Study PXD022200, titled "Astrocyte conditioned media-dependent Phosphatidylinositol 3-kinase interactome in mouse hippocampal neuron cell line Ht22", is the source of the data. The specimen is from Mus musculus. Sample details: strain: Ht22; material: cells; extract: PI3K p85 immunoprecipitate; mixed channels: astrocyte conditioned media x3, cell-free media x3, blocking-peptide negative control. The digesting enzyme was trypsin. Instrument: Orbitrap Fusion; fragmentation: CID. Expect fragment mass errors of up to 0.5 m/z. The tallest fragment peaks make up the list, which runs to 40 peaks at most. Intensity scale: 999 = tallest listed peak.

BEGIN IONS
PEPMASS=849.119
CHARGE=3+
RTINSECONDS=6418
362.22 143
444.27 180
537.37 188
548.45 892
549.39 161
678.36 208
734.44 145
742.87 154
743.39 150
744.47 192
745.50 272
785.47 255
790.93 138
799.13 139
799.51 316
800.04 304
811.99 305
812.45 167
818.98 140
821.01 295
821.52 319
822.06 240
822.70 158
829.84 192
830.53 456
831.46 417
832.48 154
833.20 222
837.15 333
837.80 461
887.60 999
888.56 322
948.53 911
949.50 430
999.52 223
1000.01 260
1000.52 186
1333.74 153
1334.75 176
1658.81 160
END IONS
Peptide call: [iTRAQ8plex]-AM[Oxidation]YVYPPNVESSPELPK[iTRAQ8plex]
Estimated confidence: probable, 90%
Not ruled out: none
Formula: C102[13C]14H181N25[15N]2O34S
Calculated mass: 2544.3395 Da
Bonds covered: 6 of 16
Neutral mass: 2544.335 Da
Peak assignments: {"444.27": "y5^2", "548.45": "y2", "549.39": "y2 iso1", "678.36": "b9^2", "742.87": "b10^2", "785.47": "b4", "799.51": "y12^2", "821.01": "b12-18^2", "829.84": "b12^2", "887.60": "y5", "888.56": "y5 iso1", "948.53": "b5", "949.50": "b5 iso1", "999.52": "b15^2", "1658.81": "b12"}